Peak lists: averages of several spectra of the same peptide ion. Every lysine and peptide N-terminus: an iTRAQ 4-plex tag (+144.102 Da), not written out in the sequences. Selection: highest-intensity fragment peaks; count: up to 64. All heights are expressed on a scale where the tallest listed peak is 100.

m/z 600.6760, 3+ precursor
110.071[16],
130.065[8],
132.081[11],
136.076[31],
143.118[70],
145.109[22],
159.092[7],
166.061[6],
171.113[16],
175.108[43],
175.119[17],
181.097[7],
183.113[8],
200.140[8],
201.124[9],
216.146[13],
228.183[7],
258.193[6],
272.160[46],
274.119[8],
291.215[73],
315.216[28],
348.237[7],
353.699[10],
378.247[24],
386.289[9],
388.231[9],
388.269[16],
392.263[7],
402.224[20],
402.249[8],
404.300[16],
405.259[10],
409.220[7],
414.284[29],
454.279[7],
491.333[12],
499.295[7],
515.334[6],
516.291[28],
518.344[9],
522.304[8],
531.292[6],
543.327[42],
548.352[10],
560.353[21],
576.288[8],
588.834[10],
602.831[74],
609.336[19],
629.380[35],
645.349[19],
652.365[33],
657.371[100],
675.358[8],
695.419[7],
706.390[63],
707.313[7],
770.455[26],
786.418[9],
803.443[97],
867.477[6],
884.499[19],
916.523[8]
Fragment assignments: whole tag (145.109) | y1 (175.119) | b1 (216.146) | b2 (315.216) | y6++ (353.699) | a3 (386.289) | y7++ (402.224) | y3 (409.220) | b3 (414.284) | a4 (515.334) | y4 (522.304) | b4 (543.327) | y5 (609.336) | a5 (629.380) | b5 (657.371) | y6 (706.390) | b6 (770.455) | y7-NH3 (786.418) | y7 (803.443) | b7-NH3 (867.477) | b7 (884.499) | y8 (916.523)
Ranking:
#1 AVVENINLPPSLFSR (0.99)
PTMs: only the fixed ones
Theoretical neutral mass: 1799.0063 Da
Intensity explained: 44%
Bonds covered: 13 of 14
Order not fixed by the main ion series: F13-S14

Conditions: Taxonomy: Plasmodium falciparum. Fragmentation used: HCD.